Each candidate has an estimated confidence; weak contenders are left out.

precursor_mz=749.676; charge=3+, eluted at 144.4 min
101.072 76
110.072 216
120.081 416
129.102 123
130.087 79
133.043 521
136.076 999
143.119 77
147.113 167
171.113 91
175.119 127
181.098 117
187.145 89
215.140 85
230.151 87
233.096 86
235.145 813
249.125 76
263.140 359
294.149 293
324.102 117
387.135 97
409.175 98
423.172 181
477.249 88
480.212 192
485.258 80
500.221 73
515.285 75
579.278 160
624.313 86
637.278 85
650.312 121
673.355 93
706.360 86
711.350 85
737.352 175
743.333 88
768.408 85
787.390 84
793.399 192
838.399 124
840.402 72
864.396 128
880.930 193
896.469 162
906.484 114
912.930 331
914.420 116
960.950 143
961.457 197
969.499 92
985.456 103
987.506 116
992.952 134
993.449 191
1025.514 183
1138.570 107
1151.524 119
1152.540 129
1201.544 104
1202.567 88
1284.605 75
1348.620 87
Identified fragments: 147.113 y1, 294.149 y2, 409.175 y3, 480.212 y4, 579.278 y5, 650.312 y6, 737.352 y7, 838.399 y8, 985.456 y9, 1201.544 y11, 1348.620 y12, 743.333 y13²⁺, 864.396 y15²⁺, 912.930 y16²⁺, 992.952 y17²⁺, 263.140 b2, 423.172 b3, 129.102 y1-H2O, 130.087 y1-NH3, 230.151 y2-CH4SO, 515.285 y5-CH4SO, 673.355 y7-CH4SO, 1284.605 y12-CH4SO, 880.930 y16-CH4SO²⁺, 960.950 y17-CH4SO²⁺, 235.145 a2, 143.119 int(AV-CO), 171.113 int(AV), 249.125 int(FT), 324.102 int(YC[+57.0215]), 387.135 int(C[+57.0215]PE), 477.249 int(PELH), 500.221 int(C[+57.0215]PEL), 624.313 int(PELHF), 711.350 int(PELHFS), 110.072 immonium H, 120.081 immonium F, 133.043 immonium C(cam), 136.076 immonium Y, 961.457 y17-CH4SO²⁺+i, 993.449 y17²⁺+i
Likeliest peptide: VYC[+57.0215]PELHFSEFTSAVADM[+15.9949]K (confident)
Modified residues: carbamidomethylation on C3 and oxidation on M18; Elemental formula: C100H147N23O32S2; Calculated mass: 2246.0024 Da; Share of listed intensity explained: 76%; Bonds covered: 15 of 18; Peptide ends: one end was not made by the enzyme; Stretches of unproven order: V1-Y2, E5-L6, S9-E10

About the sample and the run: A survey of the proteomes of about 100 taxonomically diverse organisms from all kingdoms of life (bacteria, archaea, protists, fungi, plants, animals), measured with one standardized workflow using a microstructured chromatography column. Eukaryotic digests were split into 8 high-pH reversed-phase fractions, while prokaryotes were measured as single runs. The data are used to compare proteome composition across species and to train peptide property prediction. Sample conditions: organism: Gallus gallus; fraction: high-pH fraction 7. Digestion enzyme: trypsin. Instrument: Q Exactive, HCD.